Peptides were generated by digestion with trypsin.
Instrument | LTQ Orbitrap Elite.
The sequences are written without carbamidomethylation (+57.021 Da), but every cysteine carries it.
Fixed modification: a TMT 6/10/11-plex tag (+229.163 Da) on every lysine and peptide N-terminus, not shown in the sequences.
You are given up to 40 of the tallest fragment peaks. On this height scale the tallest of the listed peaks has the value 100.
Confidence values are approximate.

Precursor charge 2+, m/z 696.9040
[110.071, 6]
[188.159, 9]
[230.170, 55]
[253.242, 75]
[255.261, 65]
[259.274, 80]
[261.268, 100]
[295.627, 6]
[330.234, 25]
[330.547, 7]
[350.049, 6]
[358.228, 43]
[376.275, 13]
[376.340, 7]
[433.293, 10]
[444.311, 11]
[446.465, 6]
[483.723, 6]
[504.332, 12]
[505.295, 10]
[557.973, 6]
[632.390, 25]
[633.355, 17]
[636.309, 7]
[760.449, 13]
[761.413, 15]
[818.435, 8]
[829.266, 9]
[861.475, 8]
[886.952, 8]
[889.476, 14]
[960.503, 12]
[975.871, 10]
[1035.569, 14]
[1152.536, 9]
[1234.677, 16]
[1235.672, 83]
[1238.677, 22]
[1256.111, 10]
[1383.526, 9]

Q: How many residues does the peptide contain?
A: The peptide is 9 residues long.

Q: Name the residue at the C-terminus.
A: Lysine (K).

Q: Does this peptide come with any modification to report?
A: Nope.

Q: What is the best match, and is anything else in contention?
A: QFQQGAAGK [confident, 99%]

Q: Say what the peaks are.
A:
- intact tag, 230.17
- a1, 330.23
- b1, 358.23
- y1, 376.28
- y2, 433.29
- y3, 504.33
- b2, 505.30
- y5, 632.39
- b3, 633.36
- y6, 760.45
- b4, 761.41
- b5, 818.44
- a6, 861.48
- b6, 889.48
- b7, 960.50
- y8, 1035.57

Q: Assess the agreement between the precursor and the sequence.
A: Using the theoretical m/z of 696.9036, one obtains an error of +0.5 ppm.